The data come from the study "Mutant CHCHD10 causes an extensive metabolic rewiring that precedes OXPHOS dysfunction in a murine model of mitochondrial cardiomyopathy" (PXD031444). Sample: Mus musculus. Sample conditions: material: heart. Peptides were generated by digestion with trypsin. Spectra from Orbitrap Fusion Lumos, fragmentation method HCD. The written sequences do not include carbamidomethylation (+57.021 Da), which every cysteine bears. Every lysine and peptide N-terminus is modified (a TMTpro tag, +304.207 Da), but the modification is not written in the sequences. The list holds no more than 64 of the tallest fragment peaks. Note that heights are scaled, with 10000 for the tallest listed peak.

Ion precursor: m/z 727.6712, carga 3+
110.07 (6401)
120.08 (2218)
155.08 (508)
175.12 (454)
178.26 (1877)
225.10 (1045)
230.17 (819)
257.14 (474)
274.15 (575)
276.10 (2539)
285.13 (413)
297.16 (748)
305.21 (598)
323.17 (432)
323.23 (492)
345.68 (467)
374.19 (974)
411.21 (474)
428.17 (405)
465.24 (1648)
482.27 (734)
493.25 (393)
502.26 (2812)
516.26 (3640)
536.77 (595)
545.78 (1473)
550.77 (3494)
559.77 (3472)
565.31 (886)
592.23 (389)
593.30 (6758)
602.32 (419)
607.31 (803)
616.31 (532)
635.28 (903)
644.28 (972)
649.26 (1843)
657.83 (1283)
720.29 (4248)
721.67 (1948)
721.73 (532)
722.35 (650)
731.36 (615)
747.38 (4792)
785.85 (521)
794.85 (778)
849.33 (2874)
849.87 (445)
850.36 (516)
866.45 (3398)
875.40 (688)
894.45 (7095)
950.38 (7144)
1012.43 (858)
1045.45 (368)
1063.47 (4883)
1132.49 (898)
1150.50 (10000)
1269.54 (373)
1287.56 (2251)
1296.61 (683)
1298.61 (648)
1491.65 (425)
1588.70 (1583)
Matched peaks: [(276.10, "y(2) +PC"), (592.23, "y(4) +CR"), (649.26, "y(5) +G"), (720.29, "y(6) +A"), (849.33, "y(7) +E"), (950.38, "y(8) +T"), (1063.47, "y(9) +L"), (1150.50, "y(10) +S"), (1287.56, "y(11) +H"), (644.28, "y(11)^2+"), (1491.65, "y(13) +GF"), (1588.70, "y(14) +P"), (794.85, "y(14)^2+"), (465.24, "b(1) +C"), (593.30, "b(2) +Q"), (747.38, "b(4) +PG"), (894.45, "b(5) +F"), (516.26, "b(6)^2+ +H"), (559.77, "b(7)^2+ +S"), (616.31, "b(8)^2+ +L"), (731.36, "b(10)^2+ +TE"), (875.40, "b(13)^2+ +AGC"), (1045.45, "y(9)-H2O"), (1132.49, "y(10)-H2O"), (1269.54, "y(11)-H2O"), (635.28, "y(11)-H2O^2+"), (785.85, "y(14)-H2O^2+"), (849.87, "y(15)-H2O^2+"), (550.77, "b(7)-H2O^2+"), (607.31, "b(8)-H2O^2+"), (657.83, "b(9)-H2O^2+"), (722.35, "b(10)-H2O^2+"), (565.31, "a(2)"), (866.45, "a(5)"), (721.67, "parent-H2O^3+"), (155.08, "int. PG"), (225.10, "int. HS"), (257.14, "int. FH-CO"), (285.13, "int. FH"), (110.07, "imm H"), (120.08, "imm F"), (305.21, "intact tag")]
Suggested sequence: CQPGFHSLTEAGCRPC
P(correct): 0.99
Alternatives: none
Modified residues: only the fixed ones | Molecular formula: C84[13C]7H142N26[15N]2O28S3 | Theoretical neutral mass: 2179.9886 Da | Error: +1.5 ppm | Bonds covered: 14 of 15 | From protein: Laminin subunit gamma-1 (Lamc1, P02468) | Precursor neutral mass: 2179.992 Da | Termini: one end was not made by the enzyme | Residues whose order the peaks leave open: P15-C16